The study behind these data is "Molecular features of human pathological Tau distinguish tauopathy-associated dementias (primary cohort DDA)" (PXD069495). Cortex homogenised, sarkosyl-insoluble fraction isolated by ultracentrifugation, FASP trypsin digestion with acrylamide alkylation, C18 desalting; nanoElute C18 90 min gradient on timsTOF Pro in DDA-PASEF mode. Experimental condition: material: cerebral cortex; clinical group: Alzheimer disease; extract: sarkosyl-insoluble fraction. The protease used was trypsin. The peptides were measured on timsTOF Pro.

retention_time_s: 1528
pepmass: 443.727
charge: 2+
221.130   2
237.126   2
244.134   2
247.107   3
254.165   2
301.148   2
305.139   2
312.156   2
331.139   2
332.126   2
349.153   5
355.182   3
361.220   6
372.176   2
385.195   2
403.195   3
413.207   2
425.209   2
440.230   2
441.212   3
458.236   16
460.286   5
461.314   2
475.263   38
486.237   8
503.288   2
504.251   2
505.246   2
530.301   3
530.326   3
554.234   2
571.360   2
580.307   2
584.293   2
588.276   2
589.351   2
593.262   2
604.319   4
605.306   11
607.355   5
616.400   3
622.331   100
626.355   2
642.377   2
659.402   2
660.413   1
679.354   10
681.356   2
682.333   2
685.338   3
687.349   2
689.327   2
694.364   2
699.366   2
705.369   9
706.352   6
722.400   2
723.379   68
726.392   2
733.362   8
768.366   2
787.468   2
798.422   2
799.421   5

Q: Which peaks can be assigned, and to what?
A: y3 +SVR = 361.220, y4 +N = 475.263, y5 +F = 622.331, y6 +T = 723.379, y4-NH3 = 458.236, y5-H2O = 604.319, y5-NH3 = 605.306, y6-H2O = 705.369, y6-NH3 = 706.352, b2-H2O = 247.107, a2 = 237.126, int NSV = 301.148, int FNS-H2O = 331.139, int FNS = 349.153

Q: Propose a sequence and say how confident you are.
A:
1. YTFNSVR (prob. 0.99)

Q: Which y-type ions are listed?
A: y3, y4, y5 and y6.

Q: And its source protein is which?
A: Plasma membrane calcium-transporting ATPase 3 (ATP2B3, Q16720), residues 574 to 580 (other genes whose proteins hold it: 3).

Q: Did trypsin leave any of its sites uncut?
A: None.